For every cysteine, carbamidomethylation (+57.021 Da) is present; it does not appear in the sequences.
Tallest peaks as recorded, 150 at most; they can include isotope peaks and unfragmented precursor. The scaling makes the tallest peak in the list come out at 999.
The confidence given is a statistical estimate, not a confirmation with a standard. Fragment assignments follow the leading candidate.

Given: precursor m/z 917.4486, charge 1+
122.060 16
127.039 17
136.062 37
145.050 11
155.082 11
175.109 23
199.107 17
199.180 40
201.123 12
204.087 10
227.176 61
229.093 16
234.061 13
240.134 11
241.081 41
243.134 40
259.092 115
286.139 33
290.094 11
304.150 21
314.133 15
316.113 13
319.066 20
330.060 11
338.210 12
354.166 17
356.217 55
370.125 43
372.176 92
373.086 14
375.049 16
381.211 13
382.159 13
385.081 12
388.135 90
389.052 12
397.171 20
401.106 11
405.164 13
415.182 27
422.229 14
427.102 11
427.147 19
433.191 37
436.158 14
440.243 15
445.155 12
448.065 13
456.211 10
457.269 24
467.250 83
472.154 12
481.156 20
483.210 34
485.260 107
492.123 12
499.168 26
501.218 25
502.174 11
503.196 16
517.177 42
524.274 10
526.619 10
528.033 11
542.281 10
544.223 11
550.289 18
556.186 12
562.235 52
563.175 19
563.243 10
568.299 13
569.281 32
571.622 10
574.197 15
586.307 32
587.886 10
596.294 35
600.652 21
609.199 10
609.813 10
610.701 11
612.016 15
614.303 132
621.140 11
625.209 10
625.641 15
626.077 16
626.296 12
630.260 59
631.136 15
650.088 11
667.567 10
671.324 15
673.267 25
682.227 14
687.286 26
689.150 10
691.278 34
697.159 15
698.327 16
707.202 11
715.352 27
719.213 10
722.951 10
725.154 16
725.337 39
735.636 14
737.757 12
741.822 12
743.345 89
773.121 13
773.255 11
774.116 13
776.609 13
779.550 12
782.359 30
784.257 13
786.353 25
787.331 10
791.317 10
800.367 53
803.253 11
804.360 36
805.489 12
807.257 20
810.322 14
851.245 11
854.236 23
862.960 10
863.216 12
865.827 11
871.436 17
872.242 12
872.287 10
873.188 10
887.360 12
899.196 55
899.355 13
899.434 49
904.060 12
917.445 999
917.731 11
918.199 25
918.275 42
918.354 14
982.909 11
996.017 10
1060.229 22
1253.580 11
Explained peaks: 175.109 is y2, 304.150 is y3, 433.191 is y4, 562.235 is y5, 691.278 is y6, 804.360 is y7, 227.176 is b2, 356.217 is b3, 485.260 is b4, 614.303 is b5, 743.345 is b6, 800.367 is b7, 286.139 is y3-H2O, 415.182 is y4-H2O, 544.223 is y5-H2O, 673.267 is y6-H2O, 786.353 is y7-H2O, 467.250 is b4-H2O, 596.294 is b5-H2O, 725.337 is b6-H2O, 782.359 is b7-H2O, 199.180 is a2, 457.269 is a4, 586.307 is a5, 715.352 is a6, 899.434 is precursor-H2O, 917.445 is precursor, 316.113 is int. EEG, 354.166 is int. LEE-H2O, 370.125 is int. EEE-H2O, 372.176 is int. LEE, 388.135 is int. EEE, 445.155 is int. EEEG, 501.218 is int. LEEE, 517.177 is int. EEEE, 563.243 is y5 M+1
Peptide call: LLEEEEGV, 99%
Chemical formula: C39H64N8O17
Theoretical neutral mass: 916.4389 Da
Precursor error: +2.6 ppm
Explained intensity: 58%
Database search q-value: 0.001
Protein match: Melanoma-associated antigen 4 (MAGEA4, P43358)
Location: 310-317
Taxon: Homo sapiens
Neutral mass: 916.441 Da

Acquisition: The sample is from Homo sapiens. The peptides were not produced by a protease digestion step. MS/MS fragmentation: HCD.